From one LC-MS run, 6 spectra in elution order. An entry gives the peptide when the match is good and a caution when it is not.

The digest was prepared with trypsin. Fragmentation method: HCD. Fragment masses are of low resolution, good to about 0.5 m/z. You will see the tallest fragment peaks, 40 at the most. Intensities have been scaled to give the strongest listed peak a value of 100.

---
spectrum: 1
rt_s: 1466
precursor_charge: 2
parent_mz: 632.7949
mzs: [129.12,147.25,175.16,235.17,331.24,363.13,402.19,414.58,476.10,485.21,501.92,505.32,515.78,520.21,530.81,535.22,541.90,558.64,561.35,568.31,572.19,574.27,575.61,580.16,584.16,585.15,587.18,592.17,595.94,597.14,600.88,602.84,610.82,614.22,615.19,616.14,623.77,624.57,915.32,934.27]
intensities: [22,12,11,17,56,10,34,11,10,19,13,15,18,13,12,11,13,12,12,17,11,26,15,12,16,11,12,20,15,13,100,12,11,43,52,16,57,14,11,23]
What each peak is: 147.25: y1, 331.24: y3, 402.19: y4, 915.32: y9, 515.78: y10(2+), 235.17: b2, 934.27: b9, 129.12: y1-18, 623.77: parent-18(2+)
Ranked matches:
1) M(+15.99)SN(+0.98)GNDKVAPSK, probability 80%
2) M(+15.99)SNGN(+0.98)DKVAPSK, probability 5%
Too few site-determining ions to place the modification firmly.
Observed mass: 1263.575 Da

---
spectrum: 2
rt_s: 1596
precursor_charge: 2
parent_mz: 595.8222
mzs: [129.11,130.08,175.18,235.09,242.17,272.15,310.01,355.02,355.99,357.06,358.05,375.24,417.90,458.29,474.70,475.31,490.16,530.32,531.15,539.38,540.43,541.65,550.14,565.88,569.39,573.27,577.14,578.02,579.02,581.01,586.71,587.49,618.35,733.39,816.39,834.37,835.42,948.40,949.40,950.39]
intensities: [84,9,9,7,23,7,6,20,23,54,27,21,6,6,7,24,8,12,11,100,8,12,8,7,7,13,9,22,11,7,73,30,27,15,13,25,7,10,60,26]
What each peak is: 175.18: y1, 375.24: y3, 490.16: y4, 618.35: y5, 733.39: y6, 834.37: y7, 417.90: y7(2+), 949.40: y8, 475.31: y8(2+), 539.38: y9(2+), 242.17: b2, 357.06: b3, 458.29: b4, 573.27: b5, 816.39: b7, 530.32: y9-18(2+), 586.71: parent-18(2+), 835.42: y7+i, 950.39: y8+i
Ranked matches:
1) IKDTN(+0.98)KDISR, probability 99%
Calculated mass: 1189.6303 Da
Observed mass: 1189.630 Da

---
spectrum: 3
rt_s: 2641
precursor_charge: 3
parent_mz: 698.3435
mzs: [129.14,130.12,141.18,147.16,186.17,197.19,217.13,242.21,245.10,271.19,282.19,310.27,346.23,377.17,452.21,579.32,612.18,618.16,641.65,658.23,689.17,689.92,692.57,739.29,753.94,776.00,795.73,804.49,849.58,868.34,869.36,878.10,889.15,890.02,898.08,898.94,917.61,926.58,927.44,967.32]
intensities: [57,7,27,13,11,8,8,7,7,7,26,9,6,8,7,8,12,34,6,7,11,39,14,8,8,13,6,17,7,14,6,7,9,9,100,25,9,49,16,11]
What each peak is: 147.16: y1, 377.17: y3, 579.32: y5, 689.92: y12(2+), 753.94: y14(2+), 804.49: y15(2+), 878.10: y16(2+), 926.58: y17(2+), 618.16: y17(3+), 242.21: b2, 658.23: b6, 129.14: y1-18, 917.61: y17-18(2+), 692.57: parent-18(3+)
Ranked matches:
1) KLPFTAGANGEQK(+57.02)DSDTEK, probability 40%
2) (+57.02)-KLPFTAGANGEQKDSDTEK, probability 15%
3) K(+57.02)LPFTAGANGEQKDSDTEK, probability 10%
4) none of these, probability 35%
Too few site-determining ions to place the modification firmly.
Observed mass: 2092.009 Da

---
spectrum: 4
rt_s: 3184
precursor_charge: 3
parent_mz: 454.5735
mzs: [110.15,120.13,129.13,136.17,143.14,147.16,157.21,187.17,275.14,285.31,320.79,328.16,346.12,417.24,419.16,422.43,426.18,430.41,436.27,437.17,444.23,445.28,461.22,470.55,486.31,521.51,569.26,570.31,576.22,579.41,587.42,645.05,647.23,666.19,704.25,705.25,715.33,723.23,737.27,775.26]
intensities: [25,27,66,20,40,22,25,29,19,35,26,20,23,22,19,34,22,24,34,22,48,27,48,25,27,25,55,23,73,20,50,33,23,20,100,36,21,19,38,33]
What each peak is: 147.16: y1, 275.14: y2, 461.22: y4, 576.22: y5, 647.23: y6, 704.25: y7, 775.26: y8, 486.31: b4, 587.42: b5, 715.33: b7, 129.13: y1-18, 320.79: b6-18(2+), 120.13: immonium F, 705.25: y7+i
Ranked matches:
1) KLPFTAGAN(+0.98)GEQK, probability 99%
Calculated mass: 1360.6987 Da
Observed mass: 1360.699 Da

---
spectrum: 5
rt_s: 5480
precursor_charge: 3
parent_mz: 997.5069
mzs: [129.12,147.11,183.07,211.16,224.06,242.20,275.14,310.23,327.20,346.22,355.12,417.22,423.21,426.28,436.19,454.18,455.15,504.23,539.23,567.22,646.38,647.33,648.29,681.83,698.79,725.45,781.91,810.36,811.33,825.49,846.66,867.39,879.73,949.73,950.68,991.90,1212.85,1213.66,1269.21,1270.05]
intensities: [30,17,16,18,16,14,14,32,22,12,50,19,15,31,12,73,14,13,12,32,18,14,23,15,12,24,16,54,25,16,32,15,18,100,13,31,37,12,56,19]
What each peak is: 147.11: y1, 275.14: y2, 346.22: y3, 417.22: y4, 504.23: y5, 648.29: y7, 646.38: y13(2+), 681.83: y14(2+), 725.45: y15(2+), 781.91: y16(2+), 825.49: y17(2+), 1212.85: y24(2+), 1269.21: y25(2+), 846.66: y25(3+), 879.73: y26(3+), 949.73: y28(3+), 355.12: b4, 454.18: b5, 567.22: b6, 810.36: b8, 224.06: b3-18, 436.19: b5-18, 327.20: a4, 129.12: y1-18 or y2-18(2+), 455.15: b5+i, 811.33: b8+i
Ranked matches:
1) GSPLVLKDPSLFSSLSASSTSSH(+57.02)GSSAAQK, probability 65%
2) none of these, probability 35%
Observed mass: 2989.499 Da

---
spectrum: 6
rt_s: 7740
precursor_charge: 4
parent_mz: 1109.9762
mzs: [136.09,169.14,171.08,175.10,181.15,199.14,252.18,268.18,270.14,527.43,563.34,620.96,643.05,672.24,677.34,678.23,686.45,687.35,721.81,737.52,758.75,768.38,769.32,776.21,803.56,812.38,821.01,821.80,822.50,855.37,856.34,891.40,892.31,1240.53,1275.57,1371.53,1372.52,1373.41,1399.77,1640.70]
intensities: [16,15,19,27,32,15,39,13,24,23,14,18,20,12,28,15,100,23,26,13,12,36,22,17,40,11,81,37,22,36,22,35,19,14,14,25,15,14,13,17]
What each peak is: 175.10: y1, 768.38: y6, 855.37: y7, 1371.53: y12, 686.45: y12(2+), 721.81: y13(2+), 1640.70: y15, 821.01: y15(2+), 199.14: b2, 776.21: b7, 891.40: b8, 563.34: b10(2+), 1240.53: b11, 620.96: b11(2+), 181.15: b2-18, 268.18: b3-18, 171.08: a2, 677.34: b12(2+) or y12-18(2+), 136.09: immonium Y, 769.32: y6+i, 856.34: y7+i, 892.31: b8+i, 1372.52: y12+i
Ranked matches:
1) TPSC(+57.02)SAD(+57.02)DYADLVFDC(+57.02)ADSQHSTPVPTAPTSAC(+57.02)SPSFFDR, probability 15%
2) (+57.02)-TPSC(+57.02)SADDYADLVFDC(+57.02)ADSQHSTPVPTAPTSAC(+57.02)SPSFFDR, probability 10%
3) TPSC(+57.02)SADD(+57.02)YADLVFDC(+57.02)ADSQHSTPVPTAPTSAC(+57.02)SPSFFDR, probability 5%
4) none of these, probability 70%
Too few site-determining ions to place the modification firmly.
Observed mass: 4435.876 Da